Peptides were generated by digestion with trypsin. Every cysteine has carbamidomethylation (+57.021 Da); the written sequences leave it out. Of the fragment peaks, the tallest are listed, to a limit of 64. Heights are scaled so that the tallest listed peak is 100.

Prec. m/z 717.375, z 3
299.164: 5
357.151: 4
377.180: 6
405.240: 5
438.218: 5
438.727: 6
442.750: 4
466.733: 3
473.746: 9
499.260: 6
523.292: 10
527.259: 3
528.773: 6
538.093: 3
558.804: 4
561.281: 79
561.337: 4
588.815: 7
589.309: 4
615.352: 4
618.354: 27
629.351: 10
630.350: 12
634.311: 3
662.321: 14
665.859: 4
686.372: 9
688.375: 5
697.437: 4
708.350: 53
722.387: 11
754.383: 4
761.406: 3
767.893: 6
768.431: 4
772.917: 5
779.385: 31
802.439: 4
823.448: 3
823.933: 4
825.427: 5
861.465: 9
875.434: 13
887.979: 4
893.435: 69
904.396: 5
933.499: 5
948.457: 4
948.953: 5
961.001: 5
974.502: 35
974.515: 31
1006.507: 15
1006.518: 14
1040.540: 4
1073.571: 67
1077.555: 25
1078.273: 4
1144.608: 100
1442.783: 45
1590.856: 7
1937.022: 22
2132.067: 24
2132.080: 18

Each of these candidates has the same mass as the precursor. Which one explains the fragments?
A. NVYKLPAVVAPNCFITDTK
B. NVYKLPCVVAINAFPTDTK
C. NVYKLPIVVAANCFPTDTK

The answer is NVYKLPCVVAINAFPTDTK, option B.

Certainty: almost certain, 99%
Peak identities: 561.281 (y5); 708.350 (y6); 779.385 (y7); 893.435 (y8); 1006.518 (y9); 1077.555 (y10); 588.815 (y11++); 823.448 (y15++); 1937.022 (y17); 377.180 (b3); 618.354 (b5); 875.434 (b7); 438.218 (b7++); 974.515 (b8); 1073.571 (b9); 1144.608 (b10); 629.351 (b11++); 686.372 (b12++); 1442.783 (b13); 528.773 (b9-NH3++); 527.259 (internal PCVVA)